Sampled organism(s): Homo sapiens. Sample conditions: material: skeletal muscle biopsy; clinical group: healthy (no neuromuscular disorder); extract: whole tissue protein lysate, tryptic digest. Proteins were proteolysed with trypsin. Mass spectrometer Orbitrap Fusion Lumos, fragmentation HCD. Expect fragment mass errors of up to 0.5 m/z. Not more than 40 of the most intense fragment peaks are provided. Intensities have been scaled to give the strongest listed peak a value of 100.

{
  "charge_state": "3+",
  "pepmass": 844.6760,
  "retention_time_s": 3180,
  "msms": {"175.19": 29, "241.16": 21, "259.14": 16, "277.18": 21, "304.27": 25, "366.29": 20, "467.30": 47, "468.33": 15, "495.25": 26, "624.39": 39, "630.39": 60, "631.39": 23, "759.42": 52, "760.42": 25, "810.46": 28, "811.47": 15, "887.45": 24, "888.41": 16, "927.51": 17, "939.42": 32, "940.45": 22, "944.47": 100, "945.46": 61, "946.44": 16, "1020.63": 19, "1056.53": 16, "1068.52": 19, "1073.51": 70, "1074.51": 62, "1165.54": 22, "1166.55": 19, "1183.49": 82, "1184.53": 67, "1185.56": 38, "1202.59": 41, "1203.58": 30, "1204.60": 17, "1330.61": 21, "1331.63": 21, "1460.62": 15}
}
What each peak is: 175.19: y1, 304.27: y2, 366.29: b3, 467.30: y3, 468.33: y3 iso1, 495.25: b4, 624.39: b5, 630.39: y4, 631.39: y4 iso1, 759.42: y5, 760.42: y5 iso1, 810.46: b6, 811.47: b6 iso1, 887.45: y6, 888.41: y6 iso1, 927.51: y7-17, 939.42: b7, 940.45: b7 iso1, 944.47: y7, 945.46: y7 iso1, 1056.53: y8-17, 1068.52: b8, 1073.51: y8, 1165.54: b9-18, 1166.55: b9-18 iso1, 1183.49: b9, 1184.53: b9 iso1, 1202.59: y9, 1203.58: y9 iso1, 1330.61: b10, 1331.63: b10 iso1
Best hit: EVHEEWEEDFEEGQEYYER
Conf.: 0.99
Lower-ranked matches: none
Intensity explained: 83%
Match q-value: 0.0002
Source protein: Titin (TTN, Q8WZ42)
Location: 10038-10056
Organism: Homo sapiens